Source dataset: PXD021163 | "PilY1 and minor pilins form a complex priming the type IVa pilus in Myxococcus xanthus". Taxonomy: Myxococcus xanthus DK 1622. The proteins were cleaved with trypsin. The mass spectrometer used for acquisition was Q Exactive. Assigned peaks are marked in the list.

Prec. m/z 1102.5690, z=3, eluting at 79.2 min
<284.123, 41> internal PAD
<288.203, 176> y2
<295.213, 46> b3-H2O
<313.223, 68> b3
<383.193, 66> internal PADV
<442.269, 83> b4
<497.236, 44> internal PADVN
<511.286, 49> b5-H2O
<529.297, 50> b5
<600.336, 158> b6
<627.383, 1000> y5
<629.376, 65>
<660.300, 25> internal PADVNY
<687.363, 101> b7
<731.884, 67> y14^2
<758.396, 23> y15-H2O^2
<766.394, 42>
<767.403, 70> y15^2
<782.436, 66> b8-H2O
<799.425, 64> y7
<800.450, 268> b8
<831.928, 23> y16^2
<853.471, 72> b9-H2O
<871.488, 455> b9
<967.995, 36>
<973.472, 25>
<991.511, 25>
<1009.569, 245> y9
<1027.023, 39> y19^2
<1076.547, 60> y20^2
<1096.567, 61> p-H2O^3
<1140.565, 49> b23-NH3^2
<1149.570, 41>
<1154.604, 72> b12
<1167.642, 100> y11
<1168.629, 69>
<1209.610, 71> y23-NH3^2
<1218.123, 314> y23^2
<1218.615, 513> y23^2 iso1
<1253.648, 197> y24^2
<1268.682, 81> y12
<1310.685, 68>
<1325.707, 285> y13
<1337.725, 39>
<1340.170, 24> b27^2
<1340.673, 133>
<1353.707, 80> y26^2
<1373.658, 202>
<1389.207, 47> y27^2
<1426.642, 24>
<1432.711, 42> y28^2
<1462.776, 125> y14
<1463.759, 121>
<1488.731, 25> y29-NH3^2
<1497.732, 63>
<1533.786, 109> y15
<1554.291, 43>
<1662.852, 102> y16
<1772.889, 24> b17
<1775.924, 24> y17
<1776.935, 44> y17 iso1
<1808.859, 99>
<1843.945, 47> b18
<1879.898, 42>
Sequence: KALESASLAPADVNYIEAHGTGTPLGDPIELR (99%)
Modified residues: none; Elemental formula: C145H233N39O49; Precursor error: -2.6 ppm; Bond coverage: 20 of 31; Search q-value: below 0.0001; From protein: Polyketide synthase (MXAN_4292, Q1D4F6); Residues: 320-351; Protein's organism: Myxococcus xanthus; Neutral mass: 3304.685 Da